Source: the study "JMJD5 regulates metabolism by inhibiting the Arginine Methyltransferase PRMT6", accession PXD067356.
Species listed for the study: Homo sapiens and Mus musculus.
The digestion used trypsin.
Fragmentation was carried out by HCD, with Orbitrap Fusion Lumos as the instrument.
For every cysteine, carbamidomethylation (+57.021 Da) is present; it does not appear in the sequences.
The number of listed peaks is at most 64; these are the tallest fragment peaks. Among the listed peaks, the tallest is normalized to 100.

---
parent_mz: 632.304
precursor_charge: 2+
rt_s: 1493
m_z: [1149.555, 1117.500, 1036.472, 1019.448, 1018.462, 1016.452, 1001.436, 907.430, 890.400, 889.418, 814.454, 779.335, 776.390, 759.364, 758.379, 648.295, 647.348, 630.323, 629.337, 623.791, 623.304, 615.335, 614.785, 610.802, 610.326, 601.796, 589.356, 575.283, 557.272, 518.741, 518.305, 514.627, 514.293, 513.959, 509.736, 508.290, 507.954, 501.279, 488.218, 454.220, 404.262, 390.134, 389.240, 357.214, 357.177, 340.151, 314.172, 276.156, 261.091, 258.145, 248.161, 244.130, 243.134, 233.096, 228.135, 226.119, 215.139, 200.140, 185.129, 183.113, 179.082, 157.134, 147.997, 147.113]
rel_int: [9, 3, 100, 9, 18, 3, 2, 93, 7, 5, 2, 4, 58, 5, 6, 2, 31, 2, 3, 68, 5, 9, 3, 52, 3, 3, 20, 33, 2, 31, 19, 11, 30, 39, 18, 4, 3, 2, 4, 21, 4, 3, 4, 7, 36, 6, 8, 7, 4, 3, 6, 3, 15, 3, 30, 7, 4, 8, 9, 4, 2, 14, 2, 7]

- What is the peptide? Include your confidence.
  #1 (+43.01)-AIEMEENRTK (good, 85%)

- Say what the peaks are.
  147.113 -> y1; 248.161 -> y2; 404.262 -> y3; 518.305 -> y4; 647.348 -> y5; 776.390 -> y6; 907.430 -> y7; 454.220 -> y7²⁺; 1036.472 -> y8; 518.741 -> y8²⁺; 1149.555 -> y9; 575.283 -> y9²⁺; 228.135 -> b2; 357.177 -> b3; 488.218 -> b4; 1016.452 -> b8; 1117.500 -> b9; 501.279 -> y4-NH3; 629.337 -> y5-H2O; 630.323 -> y5-NH3; 758.379 -> y6-H2O; 759.364 -> y6-NH3; 889.418 -> y7-H2O; 890.400 -> y7-NH3; 1018.462 -> y8-H2O; 1019.448 -> y8-NH3; 509.736 -> y8-H2O²⁺; 200.140 -> a2; 623.304 -> precursor-H2O²⁺; 623.791 -> precursor-NH3²⁺; 215.139 -> internal IE-CO; 233.096 -> internal EM-CO; 243.134 -> internal IE; 261.091 -> internal EM; 390.134 -> internal EME

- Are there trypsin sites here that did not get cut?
  n = 1; after R8.

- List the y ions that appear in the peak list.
  y1, y2, y3, y4, y5, y6, y7, y8 and y9.